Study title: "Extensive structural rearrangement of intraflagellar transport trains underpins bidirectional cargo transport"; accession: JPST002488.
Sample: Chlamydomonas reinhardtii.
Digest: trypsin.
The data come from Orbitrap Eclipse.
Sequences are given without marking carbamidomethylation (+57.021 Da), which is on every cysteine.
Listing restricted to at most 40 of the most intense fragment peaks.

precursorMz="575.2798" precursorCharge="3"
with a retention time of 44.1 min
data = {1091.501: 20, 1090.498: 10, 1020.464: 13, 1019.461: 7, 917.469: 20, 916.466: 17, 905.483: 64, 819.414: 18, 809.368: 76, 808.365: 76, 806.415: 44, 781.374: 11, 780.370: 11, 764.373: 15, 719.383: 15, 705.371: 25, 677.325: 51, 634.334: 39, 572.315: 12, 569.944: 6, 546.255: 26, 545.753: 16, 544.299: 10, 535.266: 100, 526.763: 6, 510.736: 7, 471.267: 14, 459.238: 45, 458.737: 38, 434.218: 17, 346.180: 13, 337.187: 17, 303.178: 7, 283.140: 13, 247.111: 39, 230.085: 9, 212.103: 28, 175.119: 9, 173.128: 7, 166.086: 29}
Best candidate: YRDIEMPNAVTMQR - 0.99
PTMs: none
Calculated mass: 1722.8182 Da
Precursor mass error: -0.3 ppm
Backbone bonds with an ion: 9 of 13
Observed mass: 1722.818 Da
Matched peaks: 175.12 y1 | 212.10 int. PN | 283.14 int. PNA | 303.18 y2 | 434.22 y3 | 458.74 y8^2+ | 535.27 y4 | 545.75 b9^2+ | 634.33 y5 | 677.33 b5 | 705.37 y6 | 780.37 a6 | 781.37 a6 isotope | 808.37 b6 | 809.37 b6 isotope | 819.41 y7 | 916.47 y8 | 1019.46 b8 | 1090.50 b9